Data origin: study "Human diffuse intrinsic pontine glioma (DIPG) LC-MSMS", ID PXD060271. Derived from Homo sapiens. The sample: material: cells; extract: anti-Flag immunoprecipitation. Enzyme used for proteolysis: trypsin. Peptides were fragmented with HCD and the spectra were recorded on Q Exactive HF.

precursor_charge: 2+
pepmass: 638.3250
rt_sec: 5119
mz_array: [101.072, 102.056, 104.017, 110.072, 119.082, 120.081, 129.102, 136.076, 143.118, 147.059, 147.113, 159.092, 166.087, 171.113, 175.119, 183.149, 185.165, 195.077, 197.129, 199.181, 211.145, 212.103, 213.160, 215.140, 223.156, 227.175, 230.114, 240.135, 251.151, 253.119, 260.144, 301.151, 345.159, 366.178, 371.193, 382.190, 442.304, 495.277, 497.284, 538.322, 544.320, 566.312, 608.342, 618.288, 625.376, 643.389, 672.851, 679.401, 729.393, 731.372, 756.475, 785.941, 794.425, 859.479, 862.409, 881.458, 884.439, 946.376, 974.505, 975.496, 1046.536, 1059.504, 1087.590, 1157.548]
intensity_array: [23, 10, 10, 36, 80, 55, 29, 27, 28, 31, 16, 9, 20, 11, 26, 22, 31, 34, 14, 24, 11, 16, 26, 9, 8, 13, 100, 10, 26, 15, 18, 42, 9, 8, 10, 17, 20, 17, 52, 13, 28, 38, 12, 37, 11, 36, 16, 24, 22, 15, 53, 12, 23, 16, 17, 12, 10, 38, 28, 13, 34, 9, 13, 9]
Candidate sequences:
1. TQALMLHIDSF [0.99]
PTMs: none
Calculated monoisotopic mass: 1274.6329 Da
Precursor error: +2.0 ppm
Matched intensity: 31%
Bonds covered: 7 of 10
Source protein: Transportin-1 (TNPO1, Q92973)
Protein positions: 214-224
Peptide ends: one end was not made by the enzyme
Residues whose order the peaks leave open: T1-Q2, H7-D9
Fragment ions:
* 101.072 = imm Q
* 110.072 = imm H
* 120.081 = imm F
* 166.087 = y1
* 212.103 = b2-H2O
* 230.114 = b2
* 253.119 = y2
* 301.151 = b3
* 366.178 = int HID
* 382.190 = int MLH
* 495.277 = int LMLH
* 618.288 = y5
* 731.372 = y6
* 862.409 = y7
* 975.496 = y8
* 1046.536 = y9